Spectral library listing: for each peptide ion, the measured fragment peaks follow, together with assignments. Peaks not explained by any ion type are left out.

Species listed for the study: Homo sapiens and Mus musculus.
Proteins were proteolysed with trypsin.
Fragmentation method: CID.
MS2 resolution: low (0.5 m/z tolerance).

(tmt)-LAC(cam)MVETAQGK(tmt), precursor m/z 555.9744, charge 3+
(544.4;1.000) [b8-H2O^2] | (433.2;0.265) [y2] | (549.9;0.213) [precursor-H2O^3] | (645.9;0.171) [b10^2] | (517.8;0.133) [b7^2] | (561.4;0.113) [y3] |
(508.8;0.098) [b7-H2O^2] | (376.2;0.086) [y1] | (933.4;0.043) [b6] | (543.3;0.036) [y3-H2O] | (617.1;0.035) [b9^2] | (608.5;0.033) [b9-H2O^2] |
(281.1;0.033) [y3^2] | (546.8;0.029) [y8^2] | (467.3;0.027) [b6^2] | (402.9;0.023) [b5^2] | (431.9;0.023) [y6^2] | (1105.5;0.022) [b8] |
(733.3;0.020) [y5] | (804.5;0.019) [b5] | (632.4;0.017) [y4] | (1034.5;0.015) [b7] | (934.3;0.013) [b6 13C] | (1106.5;0.010) [b8 13C]
P(correct): 0.99

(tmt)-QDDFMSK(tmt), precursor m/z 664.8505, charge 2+
(656.2;1.000) [precursor-H2O^2] | (588.3;0.615) [b3] | (741.4;0.540) [y4] | (473.2;0.377) [b2] | (856.3;0.292) [y5] | (376.2;0.156) [y1] |
(971.3;0.120) [y6] | (589.2;0.119) [b3 13C] | (857.4;0.101) [y5 13C] | (742.2;0.093) [y4 13C] | (463.4;0.092) [y2] | (358.2;0.085) [b1] |
(594.3;0.080) [y3] | (735.3;0.071) [b4] | (718.3;0.061) [b4-NH3] | (866.4;0.056) [b5] | (972.1;0.047) [y6 13C] | (330.2;0.042) [a1]
P(correct): 0.99

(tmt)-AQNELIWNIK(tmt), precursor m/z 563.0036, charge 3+
(656.8;1.000) [b9^2] | (376.2;0.454) [y1] | (449.9;0.350) [b6^2] | (898.5;0.226) [b6] | (600.1;0.213) [b8^2] | (395.3;0.171) [y4^2] |
(542.7;0.153) [b7^2] | (603.3;0.125) [y3] | (489.2;0.111) [y2] | (772.4;0.096) [y4-NH3] | (377.2;0.095) [y1 13C] | (785.4;0.082) [b5] |
(789.4;0.071) [y4] | (393.3;0.056) [b5^2] | (301.1;0.053) [b1] | (586.4;0.046) [y3-NH3] | (604.3;0.044) [y3 13C] | (451.8;0.043) [y5^2] |
(490.2;0.038) [y2 13C] | (672.2;0.031) [b4] | (587.4;0.013) [y3-NH3 13C]
P(correct): 0.99

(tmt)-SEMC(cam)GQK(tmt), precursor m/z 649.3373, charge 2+
(922.4;1.000) [b6] | (376.2;0.940) [y1] | (640.3;0.750) [precursor-H2O^2] | (446.2;0.283) [b2] | (852.4;0.280) [y5] | (981.4;0.157) [y6] |
(317.4;0.157) [b1] | (544.3;0.151) [y3-NH3] | (418.1;0.130) [a2] | (361.4;0.120) [y4^2] | (721.2;0.118) [y4] | (853.6;0.109) [y5 13C] |
(447.1;0.108) [b2 13C] | (923.4;0.107) [b6 13C] | (428.4;0.104) [b2-H2O]
P(correct): 0.95

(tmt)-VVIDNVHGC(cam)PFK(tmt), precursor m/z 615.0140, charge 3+
(603.4;1.000) [b9-H2O^2 or y3-NH3] | (487.8;0.966) [y6^2] | (869.5;0.876) [b6] | (503.9;0.775) [b7^2] | (837.4;0.718) [y5] | (594.7;0.600) [y8^2] |
(532.5;0.571) [b8^2] | (838.3;0.489) [y5 13C] | (734.8;0.485) [b11^2] | (656.2;0.473) [b4] | (376.2;0.439) [y1] | (620.4;0.431) [y3] |
(870.6;0.387) [b6 13C] | (541.2;0.323) [b3] | (358.1;0.298) [y1-H2O] | (770.3;0.265) [b5]
P(correct): 0.99